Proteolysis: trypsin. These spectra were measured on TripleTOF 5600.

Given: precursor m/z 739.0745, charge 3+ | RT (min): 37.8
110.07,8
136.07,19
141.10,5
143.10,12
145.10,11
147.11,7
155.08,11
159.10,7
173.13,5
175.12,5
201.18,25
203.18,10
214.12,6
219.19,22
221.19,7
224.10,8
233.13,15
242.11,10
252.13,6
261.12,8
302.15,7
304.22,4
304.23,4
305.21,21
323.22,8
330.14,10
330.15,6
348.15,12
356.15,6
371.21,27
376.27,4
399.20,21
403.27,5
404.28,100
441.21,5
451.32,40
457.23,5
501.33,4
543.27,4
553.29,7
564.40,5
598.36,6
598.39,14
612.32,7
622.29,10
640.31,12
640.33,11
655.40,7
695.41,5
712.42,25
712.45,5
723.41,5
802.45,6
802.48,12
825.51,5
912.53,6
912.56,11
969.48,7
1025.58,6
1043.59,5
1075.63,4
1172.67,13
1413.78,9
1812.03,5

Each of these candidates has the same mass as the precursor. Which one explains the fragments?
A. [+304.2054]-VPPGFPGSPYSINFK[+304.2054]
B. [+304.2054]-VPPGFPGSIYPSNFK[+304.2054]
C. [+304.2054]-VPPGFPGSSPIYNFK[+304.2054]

Answer A: [+304.2054]-VPPGFPGSPYSINFK[+304.2054]. Matched b and y fragment ions: 12 for A, 10 for B and 10 for C.

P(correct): 99%
Peak labels: internal PGF 302.15, internal PPGF 399.20, b1 404.28, y1 451.32, b2 501.33, b3 598.39, b4 655.40, y3-NH3 695.41, y3 712.42, b5 802.48, y4 825.51, y5 912.56, b8-H2O 1025.58, b8 1043.59, y7 1172.67, y10 1413.78